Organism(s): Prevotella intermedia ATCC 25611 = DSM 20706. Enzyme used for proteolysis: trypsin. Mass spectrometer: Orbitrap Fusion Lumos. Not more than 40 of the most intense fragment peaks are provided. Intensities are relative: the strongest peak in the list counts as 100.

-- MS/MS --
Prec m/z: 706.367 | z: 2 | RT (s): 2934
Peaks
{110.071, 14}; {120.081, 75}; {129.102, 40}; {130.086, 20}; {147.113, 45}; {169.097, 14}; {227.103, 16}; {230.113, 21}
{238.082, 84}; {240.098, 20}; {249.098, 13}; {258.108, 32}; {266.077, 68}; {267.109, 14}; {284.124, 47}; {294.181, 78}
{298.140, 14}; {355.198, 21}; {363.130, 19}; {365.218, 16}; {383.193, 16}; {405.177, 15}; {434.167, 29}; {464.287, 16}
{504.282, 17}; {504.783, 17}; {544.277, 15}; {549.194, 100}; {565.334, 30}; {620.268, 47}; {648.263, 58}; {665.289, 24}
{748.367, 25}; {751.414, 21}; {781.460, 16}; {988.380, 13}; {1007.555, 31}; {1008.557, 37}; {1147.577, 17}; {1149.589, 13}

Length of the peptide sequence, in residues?
Residues: 12.

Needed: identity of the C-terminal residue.
Residue: lysine (K).

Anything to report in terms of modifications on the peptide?
No modifications to list.

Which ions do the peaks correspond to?
imm F: 120.081
y1-18: 129.102
y1-17: 130.086
y1: 147.113
a2: 230.113
b2-18: 240.098
b2: 258.108
y2: 294.181
internal PEA: 298.140
y3: 365.218
b3: 405.177
y4: 464.287
y9^2: 504.282
y9^2+i: 504.783
internal PEAFV: 544.277
y7: 781.460
y9: 1007.555
y9+i: 1008.557

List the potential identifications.
- QEFPEAFVVAFK (very high)